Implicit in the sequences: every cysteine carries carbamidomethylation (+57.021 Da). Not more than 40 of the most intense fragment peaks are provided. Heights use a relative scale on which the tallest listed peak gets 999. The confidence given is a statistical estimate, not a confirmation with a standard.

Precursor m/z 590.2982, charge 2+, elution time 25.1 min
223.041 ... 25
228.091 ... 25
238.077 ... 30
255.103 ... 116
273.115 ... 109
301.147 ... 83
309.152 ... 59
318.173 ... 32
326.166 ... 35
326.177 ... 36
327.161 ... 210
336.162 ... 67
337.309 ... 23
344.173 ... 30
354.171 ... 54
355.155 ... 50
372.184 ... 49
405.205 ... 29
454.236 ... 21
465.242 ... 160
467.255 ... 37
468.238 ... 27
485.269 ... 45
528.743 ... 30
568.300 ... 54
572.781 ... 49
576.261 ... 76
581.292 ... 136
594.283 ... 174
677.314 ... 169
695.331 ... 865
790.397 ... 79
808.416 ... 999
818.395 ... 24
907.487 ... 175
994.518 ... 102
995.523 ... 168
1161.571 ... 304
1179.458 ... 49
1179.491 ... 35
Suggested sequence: ANSVITEFNGK
ID confidence: secure
Mods: none; Monoisotopic mass: 1178.5932 Da; Error: -9.6 ppm; Share of listed intensity explained: 73%; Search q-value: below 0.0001; Order taken from the database: A1-N2, N9-K11
What each peak is: 255.103: b3-H2O; 273.115: b3; 301.147: y3-NH3; 318.173: y3; 354.171: b4-H2O; 355.155: b4-NH3; 372.184: b4; 454.236: y8++; 465.242: y4; 467.255: b5-H2O; 468.238: b5-NH3; 485.269: b5; 568.300: b6-H2O; 581.292: parent-H2O++; 594.283: y5; 677.314: y6-H2O; 695.331: y6; 790.397: y7-H2O; 808.416: y7; 907.487: y8; 994.518: y9

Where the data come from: The protein sample was treated with trypsin for digestion.